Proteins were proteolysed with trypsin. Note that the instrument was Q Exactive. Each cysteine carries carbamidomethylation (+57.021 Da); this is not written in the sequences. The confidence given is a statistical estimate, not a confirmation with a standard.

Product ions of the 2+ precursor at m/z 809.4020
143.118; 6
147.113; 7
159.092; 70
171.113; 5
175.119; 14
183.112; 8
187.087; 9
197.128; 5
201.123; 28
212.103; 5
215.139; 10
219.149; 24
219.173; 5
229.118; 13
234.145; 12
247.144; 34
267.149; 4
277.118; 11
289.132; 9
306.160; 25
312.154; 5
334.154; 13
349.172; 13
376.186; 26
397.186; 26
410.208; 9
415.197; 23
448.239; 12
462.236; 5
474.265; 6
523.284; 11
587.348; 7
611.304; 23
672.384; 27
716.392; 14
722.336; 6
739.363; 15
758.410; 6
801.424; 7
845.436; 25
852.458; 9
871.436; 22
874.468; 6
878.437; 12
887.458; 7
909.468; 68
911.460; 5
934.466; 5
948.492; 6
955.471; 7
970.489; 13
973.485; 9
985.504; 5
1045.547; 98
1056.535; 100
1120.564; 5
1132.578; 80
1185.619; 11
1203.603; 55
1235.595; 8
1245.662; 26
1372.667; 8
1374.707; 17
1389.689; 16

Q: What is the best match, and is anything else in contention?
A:
1. EVWFFGLQYVDSK | firm

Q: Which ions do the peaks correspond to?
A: y1 147.113, y2 234.145, y3 349.172, y4 448.239, y5 611.304, y6 739.363, y8 909.468, y9 1056.535, y10 1203.603, y11 1389.689, b2 229.118, b3 415.197, y6-NH3 722.336, y11-NH3 1372.667, b3-H2O 397.186, a2 201.123, internal GL-CO 143.118, internal GL 171.113, internal WF-CO 306.160, internal WF 334.154, internal GLQY 462.236, imm(W) 159.092

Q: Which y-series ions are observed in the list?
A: y1, y2, y3, y4, y5, y6, y8, y9, y10 and y11.

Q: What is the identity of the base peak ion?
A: m/z 1056.535 is identified as y9, representing the last 9 residues (FGLQYVDSK), charge 1+.

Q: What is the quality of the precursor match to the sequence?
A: Calculation gives m/z 809.4010, hence an error of +1.2 ppm.

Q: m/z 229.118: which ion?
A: m/z 229.118 represents b2, namely the first 2 residues (EV), charge 1+.